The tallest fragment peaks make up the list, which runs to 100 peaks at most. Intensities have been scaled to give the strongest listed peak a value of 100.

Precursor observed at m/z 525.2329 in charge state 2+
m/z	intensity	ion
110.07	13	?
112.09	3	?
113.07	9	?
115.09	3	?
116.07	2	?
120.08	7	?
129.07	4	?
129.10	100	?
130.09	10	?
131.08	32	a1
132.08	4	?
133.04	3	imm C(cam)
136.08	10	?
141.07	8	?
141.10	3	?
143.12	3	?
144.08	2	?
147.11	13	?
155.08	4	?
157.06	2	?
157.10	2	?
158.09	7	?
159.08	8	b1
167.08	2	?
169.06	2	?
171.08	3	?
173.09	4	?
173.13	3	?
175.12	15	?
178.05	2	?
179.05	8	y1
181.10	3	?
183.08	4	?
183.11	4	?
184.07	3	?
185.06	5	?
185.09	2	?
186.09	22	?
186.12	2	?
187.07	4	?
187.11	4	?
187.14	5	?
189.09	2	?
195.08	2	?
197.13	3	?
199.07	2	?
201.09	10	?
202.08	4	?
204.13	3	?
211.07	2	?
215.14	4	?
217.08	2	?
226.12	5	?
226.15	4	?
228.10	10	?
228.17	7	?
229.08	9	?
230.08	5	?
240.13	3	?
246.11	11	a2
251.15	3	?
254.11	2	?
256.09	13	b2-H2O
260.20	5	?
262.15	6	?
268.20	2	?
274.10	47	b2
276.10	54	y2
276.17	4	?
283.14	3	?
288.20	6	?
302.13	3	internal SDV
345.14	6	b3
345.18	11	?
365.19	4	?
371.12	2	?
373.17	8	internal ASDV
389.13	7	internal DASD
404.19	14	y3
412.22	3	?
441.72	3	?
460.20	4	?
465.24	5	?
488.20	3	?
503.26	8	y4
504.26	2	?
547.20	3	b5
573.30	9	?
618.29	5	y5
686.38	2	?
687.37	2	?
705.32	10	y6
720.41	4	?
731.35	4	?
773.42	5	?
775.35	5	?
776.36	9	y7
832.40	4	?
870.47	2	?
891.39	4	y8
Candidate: (+57.02)-TDASDVKPC(+57.02) (0.90)
PTMs: carbamidomethylation on the N-terminus and carbamidomethylation on C9
Calculated monoisotopic mass: 1048.4495 Da
Precursor error: +1.6 ppm
Share of listed intensity explained: 34%
Bonds covered: 8 of 8
Source protein: Beta-2-glycoprotein 1 (APOH, P02749)
Species: Homo sapiens
Measured neutral mass: 1048.451 Da

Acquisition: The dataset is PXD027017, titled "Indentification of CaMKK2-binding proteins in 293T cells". The sample analysed here came from Homo sapiens. The sample: strain: HEK293T; material: cells; genotype: Flag empty vector; treatment: pull-down control (Flag empty vector); extract: anti-Flag immunoprecipitate. Cleaved with trypsin. Fragmentation: HCD; instrument: Q Exactive.